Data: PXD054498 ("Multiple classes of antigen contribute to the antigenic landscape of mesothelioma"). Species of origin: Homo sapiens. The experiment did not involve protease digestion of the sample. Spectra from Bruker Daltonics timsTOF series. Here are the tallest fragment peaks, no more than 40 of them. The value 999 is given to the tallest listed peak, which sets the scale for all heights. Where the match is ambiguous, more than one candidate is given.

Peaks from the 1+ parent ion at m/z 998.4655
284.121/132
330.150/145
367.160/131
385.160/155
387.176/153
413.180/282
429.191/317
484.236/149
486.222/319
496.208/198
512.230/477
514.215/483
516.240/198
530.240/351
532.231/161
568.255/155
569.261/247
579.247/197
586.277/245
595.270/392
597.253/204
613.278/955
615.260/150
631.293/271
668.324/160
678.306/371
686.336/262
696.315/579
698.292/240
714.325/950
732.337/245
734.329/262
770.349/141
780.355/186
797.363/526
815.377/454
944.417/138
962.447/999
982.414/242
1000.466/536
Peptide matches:
* VEAETTTTF, 0.99
Modified residues: none
Molecular formula: C43H67N9O18
Error: -2.2 ppm
Matched intensity: 33%
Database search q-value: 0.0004
Protein match: C-C chemokine receptor type 7 (CCR7, P32248)
Precursor neutral mass: 997.458 Da
Residues whose order the peaks leave open: V1-E2, A3-E4, T8-F9
Peak assignments:
- b4, 429.191
- b5-H2O, 512.230
- b5, 530.240
- b6-H2O, 613.278
- b6, 631.293
- b7-H2O, 714.325
- b7, 732.337
- y7, 770.349
- b8-H2O, 815.377